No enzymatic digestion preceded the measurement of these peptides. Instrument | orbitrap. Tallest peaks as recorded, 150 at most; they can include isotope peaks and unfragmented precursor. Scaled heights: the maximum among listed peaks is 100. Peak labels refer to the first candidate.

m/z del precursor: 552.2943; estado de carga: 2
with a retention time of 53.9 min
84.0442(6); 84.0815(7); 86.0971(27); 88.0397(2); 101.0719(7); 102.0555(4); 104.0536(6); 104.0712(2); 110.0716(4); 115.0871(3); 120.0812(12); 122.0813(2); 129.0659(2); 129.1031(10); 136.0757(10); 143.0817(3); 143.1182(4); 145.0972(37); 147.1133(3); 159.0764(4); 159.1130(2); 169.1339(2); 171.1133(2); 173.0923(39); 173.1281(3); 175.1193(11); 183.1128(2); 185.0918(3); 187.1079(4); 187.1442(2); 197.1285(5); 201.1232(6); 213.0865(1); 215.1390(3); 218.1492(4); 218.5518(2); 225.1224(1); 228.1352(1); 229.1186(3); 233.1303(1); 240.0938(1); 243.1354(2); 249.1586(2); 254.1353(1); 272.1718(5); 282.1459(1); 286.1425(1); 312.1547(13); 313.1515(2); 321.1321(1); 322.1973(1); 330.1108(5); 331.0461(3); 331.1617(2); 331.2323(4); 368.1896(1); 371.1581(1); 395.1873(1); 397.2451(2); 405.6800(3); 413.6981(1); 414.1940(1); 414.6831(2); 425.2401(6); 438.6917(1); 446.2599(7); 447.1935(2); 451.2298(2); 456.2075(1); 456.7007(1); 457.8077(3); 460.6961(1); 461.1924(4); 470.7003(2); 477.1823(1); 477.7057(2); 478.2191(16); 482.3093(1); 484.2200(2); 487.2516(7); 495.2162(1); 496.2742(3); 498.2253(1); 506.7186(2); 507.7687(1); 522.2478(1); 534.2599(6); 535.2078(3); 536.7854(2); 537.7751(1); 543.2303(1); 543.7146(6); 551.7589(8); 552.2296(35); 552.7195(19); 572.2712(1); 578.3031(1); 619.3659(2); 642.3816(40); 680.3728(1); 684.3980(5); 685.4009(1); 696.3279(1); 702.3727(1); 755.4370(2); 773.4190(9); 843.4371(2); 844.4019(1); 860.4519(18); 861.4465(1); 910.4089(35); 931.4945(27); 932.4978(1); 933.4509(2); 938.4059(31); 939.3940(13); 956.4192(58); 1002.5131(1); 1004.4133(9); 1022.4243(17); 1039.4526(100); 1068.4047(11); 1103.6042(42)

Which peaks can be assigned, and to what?
147.1133  y1 +K
218.1492  y2 +A
331.2323  y3 +I
446.2599  y4 +D
642.3816  y6 +PV
773.4190  y7 +M
860.4519  y8 +S
931.4945  y9 +A
1002.5131  y10 +A
173.0923  b2 +TA
331.1617  b4 +AS
129.1031  y1-H2O
201.1232  y2-NH3
843.4371  y8-NH3
313.1515  b4-H2O
145.0972  a2
312.1547  PVD internal
425.2401  PVDI internal
496.2742  PVDIA internal
84.0815  immonium K-NH3
86.0971  immonium L/I
88.0397  immonium D
104.0536  immonium M
932.4978  y9 isotope

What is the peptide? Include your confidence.
TAASMPVDIAK (99%)